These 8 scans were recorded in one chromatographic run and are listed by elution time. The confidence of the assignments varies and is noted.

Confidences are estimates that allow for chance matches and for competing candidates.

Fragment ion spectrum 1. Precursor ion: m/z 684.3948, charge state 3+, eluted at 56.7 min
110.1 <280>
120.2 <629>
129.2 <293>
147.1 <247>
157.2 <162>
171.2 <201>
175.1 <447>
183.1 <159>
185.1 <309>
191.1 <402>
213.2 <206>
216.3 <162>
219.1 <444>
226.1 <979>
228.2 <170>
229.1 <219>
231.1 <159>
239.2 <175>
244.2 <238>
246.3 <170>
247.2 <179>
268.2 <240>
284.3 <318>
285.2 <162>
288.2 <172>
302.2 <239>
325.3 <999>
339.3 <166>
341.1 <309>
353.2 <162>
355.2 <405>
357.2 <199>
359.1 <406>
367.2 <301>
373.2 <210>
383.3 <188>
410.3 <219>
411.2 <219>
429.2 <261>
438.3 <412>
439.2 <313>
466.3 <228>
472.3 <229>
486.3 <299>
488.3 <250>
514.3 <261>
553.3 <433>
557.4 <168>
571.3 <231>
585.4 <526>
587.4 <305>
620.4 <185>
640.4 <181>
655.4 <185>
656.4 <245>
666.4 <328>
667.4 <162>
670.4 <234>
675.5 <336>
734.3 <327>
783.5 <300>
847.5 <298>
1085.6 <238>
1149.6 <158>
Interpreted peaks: nothing assigned
What it could be: no confident match

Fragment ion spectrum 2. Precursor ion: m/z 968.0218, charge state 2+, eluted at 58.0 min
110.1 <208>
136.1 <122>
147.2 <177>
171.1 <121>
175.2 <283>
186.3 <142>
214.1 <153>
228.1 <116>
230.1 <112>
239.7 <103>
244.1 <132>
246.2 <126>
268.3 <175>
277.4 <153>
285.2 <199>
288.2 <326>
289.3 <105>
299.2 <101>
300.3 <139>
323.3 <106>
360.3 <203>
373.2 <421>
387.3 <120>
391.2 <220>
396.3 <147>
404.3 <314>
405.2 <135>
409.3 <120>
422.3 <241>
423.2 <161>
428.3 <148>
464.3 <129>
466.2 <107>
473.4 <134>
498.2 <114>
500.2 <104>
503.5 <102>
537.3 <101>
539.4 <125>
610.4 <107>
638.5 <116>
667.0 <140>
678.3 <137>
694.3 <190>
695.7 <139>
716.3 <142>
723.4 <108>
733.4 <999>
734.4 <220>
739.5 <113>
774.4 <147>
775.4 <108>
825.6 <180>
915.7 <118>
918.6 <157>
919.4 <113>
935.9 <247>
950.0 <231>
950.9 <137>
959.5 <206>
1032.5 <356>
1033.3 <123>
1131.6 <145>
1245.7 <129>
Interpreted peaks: nothing assigned
What it could be: unassigned

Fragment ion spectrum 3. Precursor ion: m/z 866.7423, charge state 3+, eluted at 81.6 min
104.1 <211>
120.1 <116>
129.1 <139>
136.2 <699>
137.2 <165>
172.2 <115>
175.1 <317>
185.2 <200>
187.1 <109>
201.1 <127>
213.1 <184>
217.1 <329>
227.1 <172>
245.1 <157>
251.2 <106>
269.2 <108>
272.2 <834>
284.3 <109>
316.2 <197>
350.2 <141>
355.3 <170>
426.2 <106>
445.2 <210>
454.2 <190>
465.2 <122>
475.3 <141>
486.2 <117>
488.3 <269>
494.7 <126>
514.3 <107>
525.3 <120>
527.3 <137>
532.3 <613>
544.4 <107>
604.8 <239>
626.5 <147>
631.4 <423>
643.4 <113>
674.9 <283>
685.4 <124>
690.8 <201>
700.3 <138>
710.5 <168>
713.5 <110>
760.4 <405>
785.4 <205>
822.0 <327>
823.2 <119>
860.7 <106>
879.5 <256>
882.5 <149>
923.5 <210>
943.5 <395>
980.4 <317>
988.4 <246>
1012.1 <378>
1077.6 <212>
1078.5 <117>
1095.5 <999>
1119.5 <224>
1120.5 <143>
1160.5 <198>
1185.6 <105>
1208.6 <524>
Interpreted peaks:
104.1,immonium M
136.2,immonium Y
175.1,y(1)
316.2,y(7)(2+)
475.3,y(5)
514.3,y(6)-18
527.3,b(6)
532.3,y(6)
626.5,b(7)
631.4,y(7)
760.4,y(8)
860.7,p-18(3+)
882.5,b(10)
923.5,y(9)
980.4,y(10)
1077.6,y(11)-17
1078.5,y(11)-17 13C
1119.5,b(23)(2+)
1160.5,b(12)
What it could be:
  TAPEGAVANAYDMVINGYEVGGGSVR isolated at M+1 - fairly confident, 90%
Monoisotopic mass: 2596.2228 Da

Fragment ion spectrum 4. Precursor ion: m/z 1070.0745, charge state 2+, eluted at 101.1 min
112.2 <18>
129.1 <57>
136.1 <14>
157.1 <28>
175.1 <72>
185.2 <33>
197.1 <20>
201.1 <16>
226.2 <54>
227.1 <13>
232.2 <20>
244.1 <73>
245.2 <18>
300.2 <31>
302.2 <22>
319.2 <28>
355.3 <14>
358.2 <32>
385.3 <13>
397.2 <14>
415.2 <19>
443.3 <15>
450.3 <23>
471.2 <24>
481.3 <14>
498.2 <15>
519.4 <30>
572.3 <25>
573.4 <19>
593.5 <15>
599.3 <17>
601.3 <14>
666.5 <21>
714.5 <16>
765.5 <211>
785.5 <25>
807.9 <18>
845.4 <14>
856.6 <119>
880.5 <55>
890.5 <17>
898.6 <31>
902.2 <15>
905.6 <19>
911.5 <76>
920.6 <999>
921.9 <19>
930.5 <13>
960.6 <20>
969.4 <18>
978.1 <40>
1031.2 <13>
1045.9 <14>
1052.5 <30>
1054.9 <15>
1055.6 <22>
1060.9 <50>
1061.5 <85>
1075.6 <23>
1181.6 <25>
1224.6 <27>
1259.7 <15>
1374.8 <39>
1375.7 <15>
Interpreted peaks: nothing assigned
What it could be: not identified

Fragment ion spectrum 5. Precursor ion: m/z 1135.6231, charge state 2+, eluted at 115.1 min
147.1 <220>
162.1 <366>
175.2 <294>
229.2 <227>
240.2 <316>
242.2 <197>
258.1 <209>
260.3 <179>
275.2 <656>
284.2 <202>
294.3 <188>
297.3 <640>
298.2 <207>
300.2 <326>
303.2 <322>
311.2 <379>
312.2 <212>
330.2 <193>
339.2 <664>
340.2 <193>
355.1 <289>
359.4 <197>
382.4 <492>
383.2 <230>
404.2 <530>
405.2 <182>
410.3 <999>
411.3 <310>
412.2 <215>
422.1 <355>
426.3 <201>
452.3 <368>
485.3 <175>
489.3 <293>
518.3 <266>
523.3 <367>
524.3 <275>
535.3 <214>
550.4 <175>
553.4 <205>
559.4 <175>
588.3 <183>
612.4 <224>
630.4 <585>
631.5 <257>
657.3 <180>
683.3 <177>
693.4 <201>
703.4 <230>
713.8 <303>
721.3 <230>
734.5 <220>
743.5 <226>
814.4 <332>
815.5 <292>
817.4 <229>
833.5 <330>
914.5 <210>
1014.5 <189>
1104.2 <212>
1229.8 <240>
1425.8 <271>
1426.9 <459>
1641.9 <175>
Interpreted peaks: nothing assigned
What it could be: no reliable match

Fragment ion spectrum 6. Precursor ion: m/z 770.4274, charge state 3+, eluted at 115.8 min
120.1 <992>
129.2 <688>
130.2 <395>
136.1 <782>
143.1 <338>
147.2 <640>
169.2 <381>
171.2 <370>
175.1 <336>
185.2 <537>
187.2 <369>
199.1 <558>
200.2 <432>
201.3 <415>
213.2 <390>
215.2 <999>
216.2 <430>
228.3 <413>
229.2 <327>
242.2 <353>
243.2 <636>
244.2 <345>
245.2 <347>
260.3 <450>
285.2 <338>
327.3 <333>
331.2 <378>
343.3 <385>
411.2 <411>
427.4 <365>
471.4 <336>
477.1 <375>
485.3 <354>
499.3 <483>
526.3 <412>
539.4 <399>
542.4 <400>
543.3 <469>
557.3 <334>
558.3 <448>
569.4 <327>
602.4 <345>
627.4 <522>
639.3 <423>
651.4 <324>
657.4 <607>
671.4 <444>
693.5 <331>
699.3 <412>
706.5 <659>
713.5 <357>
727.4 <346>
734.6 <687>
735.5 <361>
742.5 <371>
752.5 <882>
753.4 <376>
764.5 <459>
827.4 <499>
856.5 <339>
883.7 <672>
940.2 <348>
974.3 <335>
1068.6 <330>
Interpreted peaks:
147.2,y(1)
343.3,y(3)
543.3,y(5)
734.6,b(13)(2+)
764.5,p-18(3+)
827.4,b(15)(2+)
856.5,y(16)(2+)
What it could be:
  DWKPALLDMAGLRADILSPVK - leaning, 80%
  anything else - doubtful, 20%

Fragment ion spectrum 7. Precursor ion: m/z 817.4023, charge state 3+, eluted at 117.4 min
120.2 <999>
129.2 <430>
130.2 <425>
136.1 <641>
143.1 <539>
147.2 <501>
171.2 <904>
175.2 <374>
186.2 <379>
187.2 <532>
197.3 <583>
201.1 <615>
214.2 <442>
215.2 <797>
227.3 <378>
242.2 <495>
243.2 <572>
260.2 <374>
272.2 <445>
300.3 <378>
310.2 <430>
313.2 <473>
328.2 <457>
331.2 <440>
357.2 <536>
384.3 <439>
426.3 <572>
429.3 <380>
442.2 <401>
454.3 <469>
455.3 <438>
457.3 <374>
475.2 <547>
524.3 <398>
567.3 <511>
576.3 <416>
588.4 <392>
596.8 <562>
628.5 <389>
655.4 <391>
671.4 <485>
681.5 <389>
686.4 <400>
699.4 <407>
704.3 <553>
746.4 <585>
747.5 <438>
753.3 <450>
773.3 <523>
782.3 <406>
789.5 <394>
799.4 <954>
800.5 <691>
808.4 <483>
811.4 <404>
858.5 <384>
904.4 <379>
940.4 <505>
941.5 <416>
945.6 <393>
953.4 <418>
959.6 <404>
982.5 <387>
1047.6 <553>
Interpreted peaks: nothing assigned
What it could be: not identified

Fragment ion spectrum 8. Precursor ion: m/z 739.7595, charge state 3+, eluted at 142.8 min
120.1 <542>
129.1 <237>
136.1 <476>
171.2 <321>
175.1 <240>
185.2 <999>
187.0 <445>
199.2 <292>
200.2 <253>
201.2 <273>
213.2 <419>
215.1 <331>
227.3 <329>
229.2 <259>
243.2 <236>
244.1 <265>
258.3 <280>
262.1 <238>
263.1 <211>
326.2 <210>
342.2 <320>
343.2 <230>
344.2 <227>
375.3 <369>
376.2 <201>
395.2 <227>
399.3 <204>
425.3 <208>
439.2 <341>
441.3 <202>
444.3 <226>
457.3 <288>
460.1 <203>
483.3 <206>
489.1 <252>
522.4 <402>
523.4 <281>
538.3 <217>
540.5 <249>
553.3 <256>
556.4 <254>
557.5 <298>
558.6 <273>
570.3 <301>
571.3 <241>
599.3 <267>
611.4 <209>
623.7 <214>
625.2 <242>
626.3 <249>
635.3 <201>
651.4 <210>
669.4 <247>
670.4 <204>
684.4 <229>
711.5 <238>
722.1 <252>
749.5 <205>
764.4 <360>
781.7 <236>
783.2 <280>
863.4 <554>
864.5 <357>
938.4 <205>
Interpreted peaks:
120.1,immonium F
129.1,a(2)
175.1,y(1)
243.2,a(3)
342.2,b(4)
375.3,y(6)(2+)
441.3,b(5)
538.3,y(9)(2+)
626.3,y(16)(3+)
749.5,y(6)
What it could be:
  VGNAVGFIMRPVRAHALPRR - tentative, 60%
  anything else - tentative, 40%

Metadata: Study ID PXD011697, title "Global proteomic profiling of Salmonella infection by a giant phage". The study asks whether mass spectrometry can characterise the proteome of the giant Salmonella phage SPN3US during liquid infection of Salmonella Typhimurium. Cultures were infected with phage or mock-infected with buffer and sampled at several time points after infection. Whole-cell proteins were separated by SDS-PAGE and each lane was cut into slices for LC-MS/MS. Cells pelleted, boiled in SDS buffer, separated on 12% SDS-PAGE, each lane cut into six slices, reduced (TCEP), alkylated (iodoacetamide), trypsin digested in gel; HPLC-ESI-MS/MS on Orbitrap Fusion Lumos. Recorded for this sample: organism: Salmonella enterica serovar Typhimurium; material: cells; medium: M9CA medium with glucose. The protease here was trypsin. Mass spectrometer used: Orbitrap Fusion Lumos. MS2 resolution: low (0.5 m/z tolerance).